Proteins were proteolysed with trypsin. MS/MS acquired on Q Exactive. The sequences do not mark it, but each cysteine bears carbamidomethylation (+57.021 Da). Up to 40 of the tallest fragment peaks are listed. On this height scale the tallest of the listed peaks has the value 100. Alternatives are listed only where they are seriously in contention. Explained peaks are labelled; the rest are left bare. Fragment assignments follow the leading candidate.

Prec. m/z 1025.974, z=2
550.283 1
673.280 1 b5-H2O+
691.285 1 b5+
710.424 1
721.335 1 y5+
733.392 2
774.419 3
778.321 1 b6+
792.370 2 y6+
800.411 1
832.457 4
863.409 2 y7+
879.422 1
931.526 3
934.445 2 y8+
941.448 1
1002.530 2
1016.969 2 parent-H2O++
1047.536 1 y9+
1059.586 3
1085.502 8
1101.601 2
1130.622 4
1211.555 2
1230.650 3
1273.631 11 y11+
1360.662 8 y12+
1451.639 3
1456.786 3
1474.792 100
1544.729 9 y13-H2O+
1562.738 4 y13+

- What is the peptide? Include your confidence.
  EACKW(+15.99)SPELAAACEVWK [very likely, 90%]

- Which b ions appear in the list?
  b5 and b6.

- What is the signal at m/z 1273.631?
  The peak at m/z 1273.631 comes from y11+, that is, the last 11 residues (PELAAACEVWK), charge 1+.

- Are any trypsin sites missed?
  Missed cleavage count: 1; located after K4.

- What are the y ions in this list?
  y5, y6, y7, y8, y9, y11, y12 and y13.